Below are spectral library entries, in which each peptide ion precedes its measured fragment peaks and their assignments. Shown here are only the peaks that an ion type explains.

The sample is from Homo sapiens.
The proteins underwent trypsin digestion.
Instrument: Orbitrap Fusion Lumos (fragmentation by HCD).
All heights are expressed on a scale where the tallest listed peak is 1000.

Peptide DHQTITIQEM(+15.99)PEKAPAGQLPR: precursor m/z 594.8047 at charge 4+
* (175.119 321) y1
* (240.134 510) internal-APA
* (253.093 243) b2
* (272.172 265) y2
* (339.664 250) b6-H2O++
* (348.669 335) b6++
* (369.716 220) y7++
* (381.150 227) b3
* (426.237 273) internal-PEKA
* (482.199 449) b4
* (570.334 312) y5
* (577.270 292) b5-H2O
* (582.331 966) y11++
* (641.372 258) y6
* (655.849 259) y12++
* (678.321 987) b6-H2O
* (696.331 996) b6
* (720.370 332) y13++
* (738.426 1000) y7
* (775.888 397) y14-NH3++
* (791.403 367) b7-H2O
* (809.461 357) y8
* (1163.654 384) y11
Est. probability: 99%